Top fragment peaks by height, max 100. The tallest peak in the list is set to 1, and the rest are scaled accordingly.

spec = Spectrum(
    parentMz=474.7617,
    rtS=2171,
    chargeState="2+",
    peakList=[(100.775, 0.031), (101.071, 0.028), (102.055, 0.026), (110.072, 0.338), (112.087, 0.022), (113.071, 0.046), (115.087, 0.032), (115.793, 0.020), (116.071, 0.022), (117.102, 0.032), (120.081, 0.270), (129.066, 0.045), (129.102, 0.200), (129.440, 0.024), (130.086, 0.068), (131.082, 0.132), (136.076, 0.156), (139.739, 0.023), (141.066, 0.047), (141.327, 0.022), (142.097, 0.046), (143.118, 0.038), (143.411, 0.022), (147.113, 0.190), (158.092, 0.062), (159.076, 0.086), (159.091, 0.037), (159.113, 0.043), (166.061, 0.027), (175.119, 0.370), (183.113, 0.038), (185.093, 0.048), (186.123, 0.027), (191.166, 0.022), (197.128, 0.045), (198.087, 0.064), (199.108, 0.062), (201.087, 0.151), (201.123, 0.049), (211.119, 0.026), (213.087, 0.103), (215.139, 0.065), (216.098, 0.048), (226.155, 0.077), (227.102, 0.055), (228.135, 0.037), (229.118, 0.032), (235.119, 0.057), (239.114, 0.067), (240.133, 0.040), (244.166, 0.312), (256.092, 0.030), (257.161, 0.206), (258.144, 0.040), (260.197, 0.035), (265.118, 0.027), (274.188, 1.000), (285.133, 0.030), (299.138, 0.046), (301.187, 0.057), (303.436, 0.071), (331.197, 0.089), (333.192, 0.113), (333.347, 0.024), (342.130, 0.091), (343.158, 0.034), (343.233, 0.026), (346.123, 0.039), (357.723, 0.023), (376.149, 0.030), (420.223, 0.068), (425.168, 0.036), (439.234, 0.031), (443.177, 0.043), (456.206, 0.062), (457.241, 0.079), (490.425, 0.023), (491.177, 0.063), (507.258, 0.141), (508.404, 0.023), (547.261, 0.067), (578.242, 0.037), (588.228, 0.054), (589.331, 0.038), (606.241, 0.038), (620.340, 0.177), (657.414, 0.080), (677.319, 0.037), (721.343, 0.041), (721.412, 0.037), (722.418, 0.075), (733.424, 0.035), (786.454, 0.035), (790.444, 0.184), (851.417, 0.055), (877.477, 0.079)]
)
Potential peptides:
1. ASGLLSSWK (99%)
Precursor mass error: +1.3 ppm
Explained intensity: 22%
Bonds covered: 8 of 8
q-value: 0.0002
Peaks accounted for:
129.102,y1-H2O
130.086,y1-NH3
131.082,a2
141.066,b2-H2O
147.113,y1
159.076,b2
159.091,W immonium
198.087,b3-H2O
216.098,b3
333.192,y2
420.223,y3
507.258,y4
620.340,y5
733.424,y6
790.444,y7
877.477,y8

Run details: The enzyme used for digestion was trypsin. The experiment used Q Exactive HF-X as its mass spectrometer.